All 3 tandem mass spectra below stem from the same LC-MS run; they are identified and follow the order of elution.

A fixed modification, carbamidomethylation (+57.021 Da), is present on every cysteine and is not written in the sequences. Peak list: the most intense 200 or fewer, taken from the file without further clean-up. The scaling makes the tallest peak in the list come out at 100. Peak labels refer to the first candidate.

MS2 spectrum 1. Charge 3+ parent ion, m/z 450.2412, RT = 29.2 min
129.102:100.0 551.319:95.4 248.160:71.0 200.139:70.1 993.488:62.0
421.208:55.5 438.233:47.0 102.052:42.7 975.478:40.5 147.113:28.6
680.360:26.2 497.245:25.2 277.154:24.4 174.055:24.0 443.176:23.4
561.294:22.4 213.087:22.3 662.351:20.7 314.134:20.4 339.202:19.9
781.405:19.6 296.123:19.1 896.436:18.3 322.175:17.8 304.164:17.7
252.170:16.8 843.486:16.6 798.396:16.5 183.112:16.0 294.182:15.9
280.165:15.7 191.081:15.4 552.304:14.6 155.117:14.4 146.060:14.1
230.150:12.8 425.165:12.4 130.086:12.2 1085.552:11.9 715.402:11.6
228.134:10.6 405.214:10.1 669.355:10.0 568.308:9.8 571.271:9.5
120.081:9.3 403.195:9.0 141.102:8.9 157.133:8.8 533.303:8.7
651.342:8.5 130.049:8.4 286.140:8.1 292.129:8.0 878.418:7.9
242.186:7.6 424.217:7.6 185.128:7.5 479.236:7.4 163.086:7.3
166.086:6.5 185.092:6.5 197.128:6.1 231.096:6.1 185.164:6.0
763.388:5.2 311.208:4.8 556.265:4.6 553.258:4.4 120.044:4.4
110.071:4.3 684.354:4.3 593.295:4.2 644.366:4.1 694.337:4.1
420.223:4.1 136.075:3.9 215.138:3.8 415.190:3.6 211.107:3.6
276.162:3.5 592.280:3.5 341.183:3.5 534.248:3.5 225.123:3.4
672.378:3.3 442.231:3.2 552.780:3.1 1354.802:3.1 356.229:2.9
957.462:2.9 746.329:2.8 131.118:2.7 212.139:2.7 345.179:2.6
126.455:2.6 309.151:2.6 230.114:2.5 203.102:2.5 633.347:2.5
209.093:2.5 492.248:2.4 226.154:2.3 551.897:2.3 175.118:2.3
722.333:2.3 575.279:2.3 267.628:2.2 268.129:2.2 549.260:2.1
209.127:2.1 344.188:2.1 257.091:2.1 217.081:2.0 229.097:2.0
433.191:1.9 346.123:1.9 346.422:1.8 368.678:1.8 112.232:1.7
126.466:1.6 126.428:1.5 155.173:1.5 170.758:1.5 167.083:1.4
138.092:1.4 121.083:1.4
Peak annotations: 147.113 y1 +K, 248.160 y2 +T, 438.233 y3 +W(+3.99), 551.319 y4 +I, 276.162 y4²⁺, 680.360 y5 +E, 781.405 y6 +T, 896.436 y7 +D, 993.488 y8 +P, 497.245 y8²⁺, 561.294 y9²⁺ +K, 228.134 b2 +NL, 356.229 b3 +K, 568.308 b5 +PD, 669.355 b6 +T, 798.396 b7 +E, 129.102 y1-H2O, 130.086 y1-NH3, 230.150 y2-H2O, 420.223 y3-H2O, 421.208 y3-NH3, 533.303 y4-H2O, 662.351 y5-H2O, 878.418 y7-H2O, 975.478 y8-H2O, 552.780 y9-NH3²⁺, 211.107 b2-NH3, 339.202 b3-NH3, 651.342 b6-H2O, 593.295 b10-NH3²⁺, 200.139 a2, 185.092 internal PD-CO, 203.102 internal TE-CO, 213.087 internal PD, 217.081 internal DT, 226.154 internal KP, 231.096 internal TE, 242.186 internal LK, 292.129 internal W(+3.99)T, 296.123 internal PDT-H2O, 304.164 internal IW(+3.99), 314.134 internal PDT, 341.183 internal KPD, 346.123 internal DTE, 405.214 internal IW(+3.99)T, 442.231 internal KPDT, 443.176 internal PDTE, 746.329 internal PDTEIW(+3.99)
Best hit: NLKPDTEIW(+3.99)TK (confidence 0.90)
Error: -1.2 ppm
Bond coverage: 9 of 10
Taxon: Sordaria macrospora
Measured neutral mass: 1347.702 Da

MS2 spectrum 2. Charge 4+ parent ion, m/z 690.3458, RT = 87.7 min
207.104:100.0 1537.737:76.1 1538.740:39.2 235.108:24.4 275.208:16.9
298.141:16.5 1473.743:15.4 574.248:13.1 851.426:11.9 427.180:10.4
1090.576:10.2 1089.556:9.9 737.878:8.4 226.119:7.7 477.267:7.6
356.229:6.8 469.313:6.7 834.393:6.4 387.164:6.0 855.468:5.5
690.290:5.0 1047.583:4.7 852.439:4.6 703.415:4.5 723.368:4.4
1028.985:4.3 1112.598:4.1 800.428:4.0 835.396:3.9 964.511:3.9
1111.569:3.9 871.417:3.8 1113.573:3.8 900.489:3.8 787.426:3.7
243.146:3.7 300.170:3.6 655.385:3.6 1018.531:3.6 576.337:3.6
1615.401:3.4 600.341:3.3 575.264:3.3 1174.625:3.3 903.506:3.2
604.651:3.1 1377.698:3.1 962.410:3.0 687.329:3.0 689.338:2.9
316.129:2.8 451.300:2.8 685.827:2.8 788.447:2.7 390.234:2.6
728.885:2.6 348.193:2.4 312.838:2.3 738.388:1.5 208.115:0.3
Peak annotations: 275.208 y2 +KK, 390.234 y3 +D, 477.267 y4 +S, 576.337 y5 +V, 723.368 y6 +M(+15.99), 851.426 y7 +Q, 964.511 y8 +I, 1111.569 y9 +F, 1537.737 y13, 235.108 b2 +SF, 348.193 b3 +L, 703.415 b6 +NKL, 1018.531 b8 +WE, 1089.556 b9 +A, 787.426 y7-CH4SO, 834.393 y7-NH3, 1047.583 y9-CH4SO, 685.827 precursor-NH3⁴⁺, 298.141 internal PAE, 356.229 internal LNK, 387.164 internal WEA, 427.180 internal PAEE, 469.313 internal LNKL, 574.248 internal PAEEF, 687.329 internal PAEEFI, 835.396 y7-NH3 13C, 1538.740 y13 13C
Best hit: SFLNKLWEAMPAEEFIQM(+15.99)VSDKK via the M+1 peak (confidence 0.99)
Bond coverage: 14 of 22
Measured neutral mass: 2757.354 Da (M+1 peak)

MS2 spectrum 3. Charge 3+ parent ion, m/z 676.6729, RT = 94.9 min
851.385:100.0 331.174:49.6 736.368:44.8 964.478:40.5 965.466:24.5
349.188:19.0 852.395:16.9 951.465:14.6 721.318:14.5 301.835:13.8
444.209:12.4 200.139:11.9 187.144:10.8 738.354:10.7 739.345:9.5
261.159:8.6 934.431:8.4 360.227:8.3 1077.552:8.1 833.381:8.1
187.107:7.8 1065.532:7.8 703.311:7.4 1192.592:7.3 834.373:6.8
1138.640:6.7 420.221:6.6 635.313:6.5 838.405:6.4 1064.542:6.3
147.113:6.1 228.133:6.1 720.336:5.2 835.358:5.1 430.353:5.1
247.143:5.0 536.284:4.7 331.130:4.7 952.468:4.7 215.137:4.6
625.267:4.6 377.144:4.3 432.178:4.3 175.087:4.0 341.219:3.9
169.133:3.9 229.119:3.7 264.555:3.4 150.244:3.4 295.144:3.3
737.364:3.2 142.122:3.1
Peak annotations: 147.113 y1 +K, 349.188 y2 +W(+15.99), 420.221 y3 +A, 635.313 y5 +NT, 736.368 y6 +T, 851.385 y7 +D, 964.478 y8 +L, 1077.552 y9 +L, 215.137 b2 +LT, 444.209 b4 +ND, 738.354 b6 +FF, 951.465 b8 +VN, 1064.542 b9 +L, 331.174 y2-H2O, 833.381 y7-H2O, 834.373 y7-NH3, 720.336 b6-H2O, 721.318 b6-NH3, 934.431 b8-NH3, 187.144 a2, 200.139 internal NL-CO, 228.133 internal NL, 229.119 internal LD, 247.143 internal FV, 295.144 internal FF, 341.219 internal NLL, 377.144 internal NDF, 852.395 y7 13C, 952.468 b8 13C
Best hit: LTNDFFVNLLDTNTAW(+15.99)K (confidence 0.90)
Error: -1.5 ppm
Bond coverage: 11 of 16
Taxon: Sordaria macrospora
Measured neutral mass: 2026.997 Da

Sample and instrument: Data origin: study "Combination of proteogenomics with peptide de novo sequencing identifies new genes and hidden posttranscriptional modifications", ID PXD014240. Sample organism: Sordaria macrospora. Experimental condition: strain: R19027 (wild type); genotype: wild type; genome: PRJNA391581; material: mycelium; time: 7 days; medium: BMM liquid medium; method: trypsin digestion, pH 8. Proteins were cut into peptides with trypsin.